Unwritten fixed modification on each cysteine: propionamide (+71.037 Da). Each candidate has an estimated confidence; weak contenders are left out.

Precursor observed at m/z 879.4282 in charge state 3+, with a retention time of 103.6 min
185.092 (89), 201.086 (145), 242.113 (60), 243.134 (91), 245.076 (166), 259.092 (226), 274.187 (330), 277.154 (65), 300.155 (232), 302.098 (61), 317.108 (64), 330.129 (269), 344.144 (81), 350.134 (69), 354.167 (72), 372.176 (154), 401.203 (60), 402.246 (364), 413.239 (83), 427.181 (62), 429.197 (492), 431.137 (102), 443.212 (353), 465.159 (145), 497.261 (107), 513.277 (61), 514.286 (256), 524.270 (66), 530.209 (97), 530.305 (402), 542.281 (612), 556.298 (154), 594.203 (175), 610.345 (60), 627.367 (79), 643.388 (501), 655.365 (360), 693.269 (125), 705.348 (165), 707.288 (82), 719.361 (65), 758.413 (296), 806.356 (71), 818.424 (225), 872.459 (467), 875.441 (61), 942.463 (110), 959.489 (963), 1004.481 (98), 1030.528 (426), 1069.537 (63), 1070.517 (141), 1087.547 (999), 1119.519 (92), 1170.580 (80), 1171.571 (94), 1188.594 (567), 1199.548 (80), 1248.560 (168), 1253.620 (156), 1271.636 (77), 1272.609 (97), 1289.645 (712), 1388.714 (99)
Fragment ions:
- int. AE, 201.086
- int. EI, 243.134
- int. ED, 245.076
- int. EE, 259.092
- y2, 274.187
- int. IY, 277.154
- b3, 300.155
- int. GED, 302.098
- int. SND, 317.108
- int. AEE, 330.129
- int. DEV, 344.144
- int. YGE, 350.134
- int. EEI-H2O, 354.167
- int. EEI, 372.176
- a4, 401.203
- y3, 402.246
- b4, 429.197
- int. GEDE, 431.137
- int. AEEI, 443.212
- int. YGED, 465.159
- y4-NH3, 513.277
- a5, 514.286
- b5-H2O, 524.270
- y4, 530.305
- b5, 542.281
- a6, 627.367
- y5, 643.388
- b6, 655.365
- y6, 758.413
- b7, 818.424
- y7, 872.459
- b8, 875.441
- y8-NH3, 942.463
- y8, 959.489
- y9, 1030.528
- y10-H2O, 1069.537
- y10-NH3, 1070.517
- y10, 1087.547
- b10, 1119.519
- y11-H2O, 1170.580
- y11-NH3, 1171.571
- y11, 1188.594
- b11, 1248.560
- y12-H2O, 1271.636
- y12-NH3, 1272.609
- y12, 1289.645
- y13, 1388.714
What it could be: {"VAEEIIYGEDEVTTGASNDLQQVR": "99%"}
Matched intensity: 87%; Residues the ladder does not order: V1-E3, E9-D10, V23-R24

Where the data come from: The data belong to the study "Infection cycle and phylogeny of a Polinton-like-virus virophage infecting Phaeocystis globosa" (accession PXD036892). Sample conditions: method: Q Exactive HF. The sample was digested using trypsin. The data were collected using HCD fragmentation.